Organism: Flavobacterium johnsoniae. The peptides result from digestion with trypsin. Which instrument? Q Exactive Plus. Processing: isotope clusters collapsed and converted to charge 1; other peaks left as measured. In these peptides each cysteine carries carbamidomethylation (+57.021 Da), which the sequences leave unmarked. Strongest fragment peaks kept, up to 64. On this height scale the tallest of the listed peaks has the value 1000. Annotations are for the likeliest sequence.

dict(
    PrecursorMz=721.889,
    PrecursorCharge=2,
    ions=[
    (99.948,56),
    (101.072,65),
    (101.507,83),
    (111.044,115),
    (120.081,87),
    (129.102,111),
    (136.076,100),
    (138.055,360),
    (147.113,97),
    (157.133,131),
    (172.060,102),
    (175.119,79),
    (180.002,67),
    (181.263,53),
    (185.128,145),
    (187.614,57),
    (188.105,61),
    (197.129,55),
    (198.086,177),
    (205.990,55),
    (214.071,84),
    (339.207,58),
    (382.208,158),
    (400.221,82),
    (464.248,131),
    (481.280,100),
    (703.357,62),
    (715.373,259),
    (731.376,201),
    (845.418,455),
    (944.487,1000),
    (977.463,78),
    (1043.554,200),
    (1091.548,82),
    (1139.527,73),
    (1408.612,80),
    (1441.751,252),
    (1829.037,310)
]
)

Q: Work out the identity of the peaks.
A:
m/z 175.12: y1
m/z 731.38: y6
m/z 845.42: y7
m/z 944.49: y8
m/z 1043.55: y9
m/z 185.13: b2
m/z 400.22: b4
m/z 382.21: b4-18
m/z 157.13: a2
m/z 101.07: Imm-Q

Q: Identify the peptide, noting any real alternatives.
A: ALNTVVNSINNQR
Estimated confidence: 99%